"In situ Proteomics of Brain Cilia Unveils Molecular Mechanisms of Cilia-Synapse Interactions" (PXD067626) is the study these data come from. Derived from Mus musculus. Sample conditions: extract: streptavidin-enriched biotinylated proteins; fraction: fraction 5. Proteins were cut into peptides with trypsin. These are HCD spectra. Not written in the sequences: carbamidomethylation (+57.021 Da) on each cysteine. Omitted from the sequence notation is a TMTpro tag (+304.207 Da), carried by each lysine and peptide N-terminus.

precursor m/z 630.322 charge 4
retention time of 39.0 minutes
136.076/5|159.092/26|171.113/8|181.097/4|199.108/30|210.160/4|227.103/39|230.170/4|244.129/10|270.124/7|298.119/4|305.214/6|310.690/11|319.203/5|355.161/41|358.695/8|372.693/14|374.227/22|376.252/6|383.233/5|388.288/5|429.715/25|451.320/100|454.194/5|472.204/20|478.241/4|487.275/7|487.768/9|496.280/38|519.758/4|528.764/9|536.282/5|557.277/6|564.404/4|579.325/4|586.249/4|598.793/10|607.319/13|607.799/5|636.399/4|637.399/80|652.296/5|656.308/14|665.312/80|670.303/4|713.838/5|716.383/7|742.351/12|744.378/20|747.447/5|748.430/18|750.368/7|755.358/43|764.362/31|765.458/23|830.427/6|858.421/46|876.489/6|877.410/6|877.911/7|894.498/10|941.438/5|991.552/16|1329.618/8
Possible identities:
- ACAHNPTGTDPTPEQWK (99%)
Formula: C97[13C]14H170N26[15N]4O34S
Monoisotopic mass: 2517.2568 Da
Share of listed intensity explained: 89%
Cleavages seen: 16 of 16
Organism: Mus musculus
Termini: one end was not made by the enzyme
Residues the ladder does not order: none
Marked peaks:
136.076/5 <unassigned>|159.092/26 <imm W>|171.113/8 <internal PT-CO>|181.097/4 <internal PT-H2O>|199.108/30 <internal PT>|210.160/4 <unassigned>|227.103/39 <internal PE>|230.170/4 <unassigned>|244.129/10 <unassigned>|270.124/7 <unassigned>|298.119/4 <unassigned>|305.214/6 <tag ion>|310.690/11 <y_2-NH3++>|319.203/5 <y_2++>|355.161/41 <internal PEQ>|358.695/8 <unassigned>|372.693/14 <b_4++>|374.227/22 <unassigned>|376.252/6 <b_1>|383.233/5 <y_3++>|388.288/5 <unassigned>|429.715/25 <b_5++>|451.320/100 <y_1>|454.194/5 <unassigned>|472.204/20 <internal PTGTD>|478.241/4 <b_6++>|487.275/7 <y_5-H2O++>|487.768/9 <y_5-NH3++>|496.280/38 <y_5++>|519.758/4 <b_7-H2O++>|528.764/9 <b_7++>|536.282/5 <b_2>|557.277/6 <b_8++>|564.404/4 <unassigned>|579.325/4 <a_3>|586.249/4 <unassigned>|598.793/10 <b_9-H2O++>|607.319/13 <b_3>|607.799/5 <b_9++>|636.399/4 <unassigned>|637.399/80 <y_2>|652.296/5 <unassigned>|656.308/14 <b_10-H2O++>|665.312/80 <b_10++>|670.303/4 <unassigned>|713.838/5 <b_11++>|716.383/7 <a_4>|742.351/12 <unassigned>|744.378/20 <b_4>|747.447/5 <y_3-H2O>|748.430/18 <y_3-NH3>|750.368/7 <unassigned>|755.358/43 <b_12-H2O++>|764.362/31 <b_12++>|765.458/23 <y_3>|830.427/6 <a_5>|858.421/46 <b_5>|876.489/6 <y_4-H2O>|877.410/6 <b_14++>|877.911/7 <b_14++ isotope>|894.498/10 <y_4>|941.438/5 <b_15++>|991.552/16 <y_5>|1329.618/8 <b_10>